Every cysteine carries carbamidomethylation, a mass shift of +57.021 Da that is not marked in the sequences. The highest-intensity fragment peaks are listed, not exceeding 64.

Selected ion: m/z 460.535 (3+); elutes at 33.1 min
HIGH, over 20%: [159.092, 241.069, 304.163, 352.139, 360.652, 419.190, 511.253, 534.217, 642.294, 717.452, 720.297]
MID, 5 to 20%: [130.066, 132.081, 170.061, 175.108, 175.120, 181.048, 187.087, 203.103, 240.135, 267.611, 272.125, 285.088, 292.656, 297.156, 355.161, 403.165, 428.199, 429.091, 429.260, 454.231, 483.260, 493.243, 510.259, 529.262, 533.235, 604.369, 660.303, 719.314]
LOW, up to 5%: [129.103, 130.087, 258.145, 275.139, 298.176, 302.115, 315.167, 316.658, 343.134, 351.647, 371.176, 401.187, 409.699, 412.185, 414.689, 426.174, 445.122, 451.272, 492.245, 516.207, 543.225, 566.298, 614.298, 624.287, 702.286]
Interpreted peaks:
* 175.120 = y1
* 304.163 = y2
* 419.190 = y3
* 534.217 = y4
* 267.611 = y4^2+
* 720.297 = y5
* 360.652 = y5^2+
* 426.174 = y6^2+
* 258.145 = b2
* 187.087 = b3^2+
* 529.262 = b5
* 660.303 = b6
* 516.207 = y4-H2O
* 702.286 = y5-H2O
* 351.647 = y5-H2O^2+
* 352.139 = y5-NH3^2+
* 240.135 = b2-H2O
* 355.161 = b3-H2O
* 454.231 = b4-H2O
* 511.253 = b5-H2O
* 642.294 = b6-H2O
* 414.689 = b7-H2O^2+
* 272.125 = internal-DVG
* 302.115 = internal-WN(deam)
* 403.165 = internal-DVGM
* 159.092 = Imm-W
Ranking:
1. EKDVGMWN(deam)DER (very high, 99%)
PTMs: deamidation on N8; Chemical formula: C57H86N16O22S; Calculated mass: 1378.5823 Da; Explained intensity: 64%; Source protein: E-selectin (SELE, P16581); Protein positions: 119-129; Taxon: Homo sapiens; Measured neutral mass: 1378.583 Da; Residues the ladder does not order: E1-K2, V4-G5

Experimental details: The specimen is from Homo sapiens. Cleavage enzyme: trypsin. The spectra were recorded with HCD fragmentation.